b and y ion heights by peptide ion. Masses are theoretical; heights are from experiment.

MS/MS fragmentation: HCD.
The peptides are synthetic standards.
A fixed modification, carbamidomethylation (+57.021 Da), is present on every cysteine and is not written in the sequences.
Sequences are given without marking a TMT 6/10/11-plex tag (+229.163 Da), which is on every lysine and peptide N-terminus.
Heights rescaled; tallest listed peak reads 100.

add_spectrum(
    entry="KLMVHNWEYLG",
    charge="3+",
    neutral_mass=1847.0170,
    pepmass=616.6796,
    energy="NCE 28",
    peak_list={189.123: (30, "y2"), 352.187: (11, "y3"), 465.814: (11, "b4^2+"), 534.344: (44, "b5^2+"), 591.365: (78, "b6^2+"), 684.405: (30, "b7^2+"), 748.926: (100, "b8^2+"), 830.458: (41, "b9^2+")}
)

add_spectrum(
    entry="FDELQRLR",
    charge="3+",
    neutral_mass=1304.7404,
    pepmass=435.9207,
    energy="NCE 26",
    peak_list={175.119: (27, "y1"), 222.656: (2, "y3^2+"), 286.685: (2, "y4^2+"), 288.203: (11, "y2"), 343.227: (54, "y5^2+"), 377.239: (7, "b1"), 407.748: (100, "y6^2+"), 465.262: (2, "y7^2+"), 492.266: (76, "b2"), 509.780: (22, "b6^2+"), 566.322: (15, "b7^2+"), 621.308: (69, "b3"), 734.392: (10, "b4")}
)

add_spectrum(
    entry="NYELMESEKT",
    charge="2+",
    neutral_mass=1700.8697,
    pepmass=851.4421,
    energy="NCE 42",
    peak_list={344.213: (61, "b1"), 477.323: (20, "y2"), 507.276: (40, "b2"), 606.366: (4, "y3"), 636.319: (100, "b3"), 693.398: (10, "y4"), 749.403: (47, "b4"), 822.441: (9, "y5"), 880.444: (14, "b5"), 953.481: (10, "y6"), 1009.486: (19, "b6"), 1066.565: (6, "y7"), 1096.518: (9, "b7")}
)